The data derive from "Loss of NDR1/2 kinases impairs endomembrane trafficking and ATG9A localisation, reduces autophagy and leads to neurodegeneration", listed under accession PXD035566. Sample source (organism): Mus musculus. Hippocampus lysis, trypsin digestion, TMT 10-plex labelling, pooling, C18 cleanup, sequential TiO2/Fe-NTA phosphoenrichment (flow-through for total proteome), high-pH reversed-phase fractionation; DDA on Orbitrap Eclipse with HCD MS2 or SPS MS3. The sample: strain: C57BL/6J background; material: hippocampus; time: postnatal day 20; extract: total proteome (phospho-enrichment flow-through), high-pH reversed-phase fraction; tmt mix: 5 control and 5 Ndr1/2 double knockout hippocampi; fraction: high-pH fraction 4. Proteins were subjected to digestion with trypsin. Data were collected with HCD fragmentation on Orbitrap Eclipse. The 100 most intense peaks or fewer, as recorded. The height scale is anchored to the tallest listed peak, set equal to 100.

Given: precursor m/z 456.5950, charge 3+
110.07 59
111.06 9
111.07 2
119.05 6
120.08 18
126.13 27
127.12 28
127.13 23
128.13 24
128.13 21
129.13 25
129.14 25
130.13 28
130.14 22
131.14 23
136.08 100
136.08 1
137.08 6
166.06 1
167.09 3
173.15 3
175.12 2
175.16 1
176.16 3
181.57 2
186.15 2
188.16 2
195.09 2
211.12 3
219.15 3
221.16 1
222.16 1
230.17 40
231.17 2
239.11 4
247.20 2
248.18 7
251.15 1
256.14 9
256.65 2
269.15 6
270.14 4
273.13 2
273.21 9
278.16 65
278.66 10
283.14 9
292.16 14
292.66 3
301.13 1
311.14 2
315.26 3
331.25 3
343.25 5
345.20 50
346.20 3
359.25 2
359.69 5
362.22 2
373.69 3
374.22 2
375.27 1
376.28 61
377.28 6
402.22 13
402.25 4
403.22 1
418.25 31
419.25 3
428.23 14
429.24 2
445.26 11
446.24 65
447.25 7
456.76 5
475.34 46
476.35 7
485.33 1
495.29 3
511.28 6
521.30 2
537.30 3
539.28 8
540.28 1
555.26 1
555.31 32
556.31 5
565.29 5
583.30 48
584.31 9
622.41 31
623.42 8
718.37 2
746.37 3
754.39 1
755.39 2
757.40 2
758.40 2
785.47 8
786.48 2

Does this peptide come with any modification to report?
The answer is yes: a TMT 6/10/11-plex tag on the N-terminus and a TMT 6/10/11-plex tag on K7.

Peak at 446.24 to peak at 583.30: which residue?
Peak-to-peak difference 137.06; matches histidine (H), residue mass 137.06.

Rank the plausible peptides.
[+229.1629]-DTHYFVK[+229.1629] (prob. 99%)

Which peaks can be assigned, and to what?
ion	m/z
Y immonium	136.08
b2	446.24
y1	376.28
H immonium	110.07
b1	345.20
b3	583.30
y2	475.34
cleaved tag	230.17
a3	555.31
a2	418.25
y3	622.41
tag reporter	130.13
tag reporter	127.12
tag reporter	126.13
tag reporter	129.14
tag reporter	129.13
tag reporter	128.13
tag reporter	127.13
tag reporter	131.14
tag reporter	130.14
tag reporter	128.13
F immonium	120.08
b2-18	428.23
b3(2+)	292.16
internal-YF-28	283.14
b3 13C	584.31
y3 13C	623.42
y4	785.47
y2 13C	476.35
b2 13C	447.25
Y immonium 13C	137.08
y1 13C	377.28
a3 13C	556.31
b3-18	565.29
internal-TH	239.11
b1 13C	346.20
internal-TH-28	211.12
a2 13C	419.25
b3(2+) 13C	292.66
b4	746.37
b4(2+)	373.69
H immonium 13C	111.07
a4	718.37
y1-17	359.25
y4 13C	786.48
internal-HY-28	273.13
cleaved tag 13C	231.17
internal-YF	311.14
b2-18 13C	429.24
internal-HY	301.13

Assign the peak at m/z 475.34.
m/z 475.34 represents y2, namely the last 2 residues (VK), charge 1+.

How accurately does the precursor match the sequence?
Calculated m/z: 456.5956; error: -1.4 ppm.